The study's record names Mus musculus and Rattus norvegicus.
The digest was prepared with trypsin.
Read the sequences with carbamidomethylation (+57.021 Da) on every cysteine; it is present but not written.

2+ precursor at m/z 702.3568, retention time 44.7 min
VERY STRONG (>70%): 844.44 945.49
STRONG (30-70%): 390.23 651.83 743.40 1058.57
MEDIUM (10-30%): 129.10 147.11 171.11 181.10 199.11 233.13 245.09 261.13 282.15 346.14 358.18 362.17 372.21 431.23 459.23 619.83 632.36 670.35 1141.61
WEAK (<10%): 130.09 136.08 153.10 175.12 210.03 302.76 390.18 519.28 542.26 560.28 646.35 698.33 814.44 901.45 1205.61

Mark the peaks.
147.11 → y(1) +K
390.23 → y(4) +SGV
519.28 → y(5) +E
632.36 → y(6) +L
844.44 → y(8) +PD
945.49 → y(9) +T
1058.57 → y(10) +I
1205.61 → y(11) +M(ox)
651.83 → y(12)++ +P
199.11 → b(2) +TP
346.14 → b(3) +M(ox)
459.23 → b(4) +I
560.28 → b(5) +T
129.10 → y(1)-H2O
130.09 → y(1)-NH3
1141.61 → y(11)-CH4SO
619.83 → y(12)-CH4SO++
181.10 → b(2)-H2O
282.15 → b(3)-CH4SO
542.26 → b(5)-H2O
171.11 → a(2)
431.23 → a(4)
233.13 → internal M(ox)I-CO
245.09 → internal PM(ox)
261.13 → internal M(ox)I
358.18 → internal PM(ox)I
362.17 → internal M(ox)IT

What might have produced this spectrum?
TPM(ox)ITPDLESGVK (prob. 0.99)

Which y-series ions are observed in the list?
y1, y4, y5, y6, y8, y9, y10, y11 and y12.

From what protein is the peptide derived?
Plexin-A4 (Plxna4, Q80UG2, Mus musculus), residues 1637 to 1649 (not unique: other genes encoding it, 2).